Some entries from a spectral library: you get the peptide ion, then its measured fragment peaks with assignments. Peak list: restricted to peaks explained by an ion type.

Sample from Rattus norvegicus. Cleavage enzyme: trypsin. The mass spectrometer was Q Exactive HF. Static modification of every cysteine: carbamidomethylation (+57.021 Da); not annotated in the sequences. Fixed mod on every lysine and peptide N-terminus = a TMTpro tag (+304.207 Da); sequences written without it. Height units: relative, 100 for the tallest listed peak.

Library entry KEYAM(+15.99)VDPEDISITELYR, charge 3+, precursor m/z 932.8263
136.076 ... 3% (imm. Y)
175.119 ... 6% (y1+)
305.214 ... 3% (cleaved tag)
342.129 ... 3% (int DPE)
451.266 ... 4% (y3+)
681.356 ... 4% (y5+)
737.516 ... 3% (b1+)
794.441 ... 3% (y6+)
866.559 ... 6% (b2+)
881.472 ... 12% (y7+)
994.557 ... 22% (y8+)
1001.627 ... 7% (a3+)
1029.622 ... 6% (b3+)
1072.665 ... 3% (a4+)
1100.660 ... 15% (b4+)
1109.583 ... 9% (y9+)
1183.697 ... 10% (b5-CH4SO+)
1247.696 ... 12% (b5+)
1282.766 ... 5% (b6-CH4SO+)
1335.679 ... 100% (y11+)
1346.765 ... 4% (b6+)
1397.792 ... 39% (b7-CH4SO+)
1433.686 ... 2% (y12-NH3+)
1450.706 ... 12% (y12+)
1461.791 ... 27% (b7+)
1549.776 ... 6% (y13+)
1632.814 ... 5% (y14-CH4SO+)
1703.852 ... 3% (y15-CH4SO+)
1738.912 ... 6% (b10-CH4SO+)
1802.910 ... 7% (b10+)
2796.457 ... 28% (p+)
Conf.: 99%

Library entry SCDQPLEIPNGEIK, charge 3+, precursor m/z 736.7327
183.149 ... 11% (int PL-CO)
211.144 ... 8% (int PL)
212.103 ... 7% (int PN)
244.093 ... 3% (int DQ)
269.125 ... 4% (int PNG)
301.114 ... 4% (int NGE)
305.214 ... 5% (cleaved tag)
340.187 ... 17% (int PLE)
392.246 ... 5% (b1+)
398.166 ... 6% (int PNGE)
451.320 ... 30% (y1+)
481.285 ... 4% (y6++)
552.277 ... 6% (b2+)
564.404 ... 19% (y2+)
667.304 ... 29% (b3+)
750.469 ... 15% (y4+)
767.367 ... 9% (a4+)
778.338 ... 3% (b4-NH3+)
795.362 ... 100% (b4+)
864.511 ... 10% (y5+)
892.414 ... 13% (b5+)
944.541 ... 6% (y6-NH3+)
961.564 ... 46% (y6+)
1005.498 ... 10% (b6+)
1074.653 ... 2% (y7+)
1106.546 ... 4% (a7+)
1134.542 ... 30% (b7+)
Conf.: 99%